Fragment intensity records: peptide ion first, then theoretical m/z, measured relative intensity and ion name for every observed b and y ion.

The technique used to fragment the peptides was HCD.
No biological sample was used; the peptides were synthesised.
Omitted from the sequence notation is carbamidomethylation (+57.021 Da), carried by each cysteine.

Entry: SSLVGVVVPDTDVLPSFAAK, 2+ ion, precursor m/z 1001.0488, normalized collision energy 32
147.113: 16 [y1]
175.071: 20 [b2]
218.150: 20 [y2]
288.155: 209 [b3]
289.187: 44 [y3]
387.224: 120 [b4]
436.255: 42 [y4]
444.245: 198 [b5]
523.287: 15 [y5]
543.314: 365 [b6]
620.340: 1000 [y6]
630.827: 40 [y12^2]
642.382: 199 [b7]
680.361: 16 [y13^2]
733.424: 185 [y7]
741.451: 35 [b8]
832.493: 83 [y8]
947.520: 28 [y9]
1048.567: 91 [y10]
1163.594: 30 [y11]
1260.647: 906 [y12]
1359.715: 224 [y13]
1458.784: 186 [y14]
1557.852: 19 [y15]
1614.874: 58 [y16]

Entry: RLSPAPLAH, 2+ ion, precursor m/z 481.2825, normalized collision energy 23
156.077: 915 [y1]
227.114: 265 [y2]
311.687: 84 [b6^2]
340.198: 16 [y3]
357.224: 20 [b3]
368.229: 52 [b7^2]
403.748: 48 [b8^2]
437.251: 116 [y4]
525.314: 213 [b5]
605.341: 23 [y6]
622.367: 14 [b6]
735.451: 289 [b7]
805.457: 11 [y8]
806.488: 1000 [b8]

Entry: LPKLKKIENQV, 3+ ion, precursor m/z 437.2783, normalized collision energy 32
118.086: 1000 [y1]
211.144: 328 [b2]
246.145: 64 [y2]
339.239: 762 [b3]
354.760: 109 [b6^2]
360.188: 41 [y3]
452.323: 251 [b4]
475.823: 326 [b8^2]
486.298: 38 [y8^2]
532.845: 480 [b9^2]
550.345: 218 [y9^2]
580.418: 86 [b5]
596.874: 145 [b10^2]
598.872: 303 [y10^2]
708.513: 296 [b6]
730.409: 81 [y6]
821.597: 56 [b7]
858.504: 84 [y7]
950.640: 112 [b8]
971.588: 145 [y8]